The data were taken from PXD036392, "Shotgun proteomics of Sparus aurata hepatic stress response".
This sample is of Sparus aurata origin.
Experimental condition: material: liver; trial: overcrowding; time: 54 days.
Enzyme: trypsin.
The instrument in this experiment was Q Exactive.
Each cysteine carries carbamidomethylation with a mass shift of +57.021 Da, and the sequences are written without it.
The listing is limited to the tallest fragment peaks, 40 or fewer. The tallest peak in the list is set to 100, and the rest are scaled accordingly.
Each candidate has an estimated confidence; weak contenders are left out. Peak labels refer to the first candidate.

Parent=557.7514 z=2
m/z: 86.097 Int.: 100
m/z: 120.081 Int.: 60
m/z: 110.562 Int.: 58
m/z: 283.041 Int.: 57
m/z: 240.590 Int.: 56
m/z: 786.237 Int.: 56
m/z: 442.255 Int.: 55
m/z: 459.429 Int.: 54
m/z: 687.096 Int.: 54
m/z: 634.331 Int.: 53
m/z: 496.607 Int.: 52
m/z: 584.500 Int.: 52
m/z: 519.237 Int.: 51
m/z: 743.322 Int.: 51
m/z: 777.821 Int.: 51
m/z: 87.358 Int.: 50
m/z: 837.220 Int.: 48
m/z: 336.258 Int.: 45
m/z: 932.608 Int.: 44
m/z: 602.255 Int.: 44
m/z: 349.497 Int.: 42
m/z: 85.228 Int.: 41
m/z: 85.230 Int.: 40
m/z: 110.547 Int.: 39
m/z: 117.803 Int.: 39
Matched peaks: y6 634.331, imm F 120.081
Sequence: DAFM(ox)PFSAGR
Confidence: 0.60
Other candidates: something unlisted, 0.40